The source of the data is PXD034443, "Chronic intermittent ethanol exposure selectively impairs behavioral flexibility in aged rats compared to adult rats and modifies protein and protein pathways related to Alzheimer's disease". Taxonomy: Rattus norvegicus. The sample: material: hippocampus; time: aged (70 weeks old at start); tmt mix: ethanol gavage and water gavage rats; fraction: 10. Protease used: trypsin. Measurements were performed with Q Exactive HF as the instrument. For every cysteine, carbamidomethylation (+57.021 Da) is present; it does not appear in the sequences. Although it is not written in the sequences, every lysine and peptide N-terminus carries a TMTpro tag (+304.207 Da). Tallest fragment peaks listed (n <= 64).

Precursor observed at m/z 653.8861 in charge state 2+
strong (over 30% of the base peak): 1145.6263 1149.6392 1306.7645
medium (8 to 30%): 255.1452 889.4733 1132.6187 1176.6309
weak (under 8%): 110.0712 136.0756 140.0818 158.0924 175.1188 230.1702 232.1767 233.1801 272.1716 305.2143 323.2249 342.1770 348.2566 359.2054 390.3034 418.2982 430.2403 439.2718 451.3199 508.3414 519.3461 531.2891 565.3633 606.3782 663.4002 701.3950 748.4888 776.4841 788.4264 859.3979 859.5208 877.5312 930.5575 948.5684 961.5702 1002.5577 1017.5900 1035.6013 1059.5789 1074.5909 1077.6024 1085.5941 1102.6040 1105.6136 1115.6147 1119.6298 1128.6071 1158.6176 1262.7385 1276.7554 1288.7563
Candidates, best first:
1) LTSGLTASPR (confident, 99%)
Modified residues: only the fixed ones
Error: -0.0 ppm
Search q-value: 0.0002
From protein: Growth arrest-specific 2 like 1 (Predicted), isoform CRA_b (Gas2l1, A6IKK5)
Protein positions: 387-396
Organism: Rattus norvegicus
Precursor neutral mass: 1305.758 Da
Order taken from the database: none
Matched peaks: y1 175.1188, y2 272.1716, y3 359.2054, y4 430.2403, y5 531.2891, y7 701.3950, y8 788.4264, y9 889.4733, b1 418.2982, b2 519.3461, b3 606.3782, b4 663.4002, b5 776.4841, b6 877.5312, b7 948.5684, b8 1035.6013, y1-17 158.0924, y2-17 255.1452, y3-17 342.1770, b6-18 859.5208, b7-18 930.5575, b8-18 1017.5900, a1 390.3034, a5 748.4888, prec 1306.7645, whole tag 305.2143